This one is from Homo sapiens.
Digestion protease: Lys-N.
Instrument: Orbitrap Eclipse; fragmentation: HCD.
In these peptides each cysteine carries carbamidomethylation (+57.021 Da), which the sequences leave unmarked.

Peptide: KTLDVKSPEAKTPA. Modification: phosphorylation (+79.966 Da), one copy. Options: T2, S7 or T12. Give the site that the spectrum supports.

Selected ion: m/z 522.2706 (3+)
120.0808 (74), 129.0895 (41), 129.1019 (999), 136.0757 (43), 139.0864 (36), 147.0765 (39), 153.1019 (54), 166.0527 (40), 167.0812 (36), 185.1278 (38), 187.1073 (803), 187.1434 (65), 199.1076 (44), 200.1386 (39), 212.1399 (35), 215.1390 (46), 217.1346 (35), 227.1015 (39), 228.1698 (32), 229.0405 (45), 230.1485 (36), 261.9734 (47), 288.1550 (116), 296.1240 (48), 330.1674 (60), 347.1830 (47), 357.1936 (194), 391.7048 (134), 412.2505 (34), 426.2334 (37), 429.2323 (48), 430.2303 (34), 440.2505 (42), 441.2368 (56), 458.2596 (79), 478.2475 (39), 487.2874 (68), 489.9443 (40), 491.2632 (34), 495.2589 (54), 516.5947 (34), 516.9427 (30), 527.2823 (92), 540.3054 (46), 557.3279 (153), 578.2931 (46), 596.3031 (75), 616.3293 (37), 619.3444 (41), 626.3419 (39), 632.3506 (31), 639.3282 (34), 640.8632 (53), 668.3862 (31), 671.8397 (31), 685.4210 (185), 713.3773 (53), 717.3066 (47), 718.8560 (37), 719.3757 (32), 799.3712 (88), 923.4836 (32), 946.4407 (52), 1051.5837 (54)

Take b4 at 458.2596, b5 at 557.3279 and b6 at 685.4210: this evidence fits S7 and not T2. A modification at S7 accounts for y3 at 288.1550, y7^2 at 357.1936 and y5 at 487.2874, whereas one at T12 does not. S7 is the modified position, so the peptide reads KTLDVKS(ph)PEAKTPA.

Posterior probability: 99%
Marked peaks: 187.1073 y2 | 288.1550 y3 | 487.2874 y5 | 616.3293 y6 | 713.3773 y7 | 357.1936 y7^2 | 718.8560 y13^2 | 230.1485 b2 | 458.2596 b4 | 557.3279 b5 | 685.4210 b6 | 639.3282 b11^2 | 391.7048 y8-H3PO4^2 | 619.3444 y12-H3PO4^2 | 212.1399 b2-H2O | 440.2505 b4-H2O | 441.2368 b4-NH3 | 540.3054 b5-NH3 | 1051.5837 b10-H3PO4 | 640.8632 b12-H3PO4^2 | 516.5947 precursor-NH3^3 | 187.1434 internal TL-CO | 199.1076 internal TP | 200.1386 internal AK | 215.1390 internal TL | 227.1015 internal PE | 228.1698 internal VK | 330.1674 internal TLD | 426.2334 internal PEAK | 429.2323 internal TLDV | 430.2303 internal EAKT | 527.2823 internal PEAKT